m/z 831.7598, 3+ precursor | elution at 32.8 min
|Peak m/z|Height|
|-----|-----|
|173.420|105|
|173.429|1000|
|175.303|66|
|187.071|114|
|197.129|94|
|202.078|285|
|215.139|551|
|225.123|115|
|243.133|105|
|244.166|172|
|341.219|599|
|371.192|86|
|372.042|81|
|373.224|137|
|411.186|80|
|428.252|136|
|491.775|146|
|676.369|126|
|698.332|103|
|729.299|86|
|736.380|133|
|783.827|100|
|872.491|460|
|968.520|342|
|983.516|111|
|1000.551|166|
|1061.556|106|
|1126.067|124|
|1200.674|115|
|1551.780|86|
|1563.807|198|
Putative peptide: EIEGEPFKPEHTVQPVFTSPPK
Assignment confidence: 0.99
Mods: none | Calculated monoisotopic mass: 2492.2587 Da | Mass error: -0.5 ppm | Cleavages seen: 11 of 21 | Precursor neutral mass: 2492.258 Da | Residues whose order the peaks leave open: E1-I2, G4-E5, P6-K8, P9-H11, T12-V13, P15-V16, F17-T18, P21-K22
Labelled peaks: int(EG) at 187.07 | int(PV) at 197.13 | a2 at 215.14 | b2-H2O at 225.12 | b2 at 243.13 | y2 at 244.17 | y3 at 341.22 | int(PFK) at 373.22 | b4-H2O at 411.19 | y4 at 428.25 | y9-H2O++ at 491.78 | y6 at 676.37 | int(PFKPEH) at 736.38 | y8 at 872.49 | y17++ at 968.52 | y9-NH3 at 983.52 | y9 at 1000.55 | y19++ at 1061.56 | y20++ at 1126.07 | y11 at 1200.67 | y14 at 1563.81

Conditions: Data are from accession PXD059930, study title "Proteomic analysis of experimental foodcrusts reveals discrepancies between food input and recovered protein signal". Digestion protease: trypsin. Measured on Orbitrap Fusion (HCD).